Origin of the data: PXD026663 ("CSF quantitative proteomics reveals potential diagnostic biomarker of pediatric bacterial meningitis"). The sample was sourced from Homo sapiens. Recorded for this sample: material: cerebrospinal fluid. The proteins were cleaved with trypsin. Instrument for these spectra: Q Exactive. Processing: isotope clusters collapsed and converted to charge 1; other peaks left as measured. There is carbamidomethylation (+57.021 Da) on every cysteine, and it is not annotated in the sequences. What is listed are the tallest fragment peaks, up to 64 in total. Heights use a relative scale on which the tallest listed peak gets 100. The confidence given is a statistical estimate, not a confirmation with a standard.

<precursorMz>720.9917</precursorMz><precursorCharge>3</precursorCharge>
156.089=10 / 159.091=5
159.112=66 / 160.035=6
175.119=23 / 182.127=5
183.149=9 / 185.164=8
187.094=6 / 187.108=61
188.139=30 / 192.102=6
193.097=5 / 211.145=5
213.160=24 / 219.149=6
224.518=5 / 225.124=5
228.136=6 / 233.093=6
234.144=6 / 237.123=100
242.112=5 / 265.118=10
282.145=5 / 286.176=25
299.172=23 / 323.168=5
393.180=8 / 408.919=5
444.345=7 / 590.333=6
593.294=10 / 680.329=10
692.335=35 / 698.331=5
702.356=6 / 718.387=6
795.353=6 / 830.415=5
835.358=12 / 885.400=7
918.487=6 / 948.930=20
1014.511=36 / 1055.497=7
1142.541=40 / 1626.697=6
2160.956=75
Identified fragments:
W immonium 159.091
y1 175.119
a2 237.123
b2 265.118
b3 393.180
y11²⁺ 698.331
y5 702.356
y6 830.415
y13²⁺ 835.358
y15²⁺ 948.930
y8 1014.511
prec 2160.956
Call: TYQVCNVMEPSQNNWLR, carrying a sodium ion in place of a proton (+21.982 Da) at an undetermined site
Probability correct: 90%
From protein: Ephrin type-A receptor 4 (EPHA4, P54764)
Organism: Homo sapiens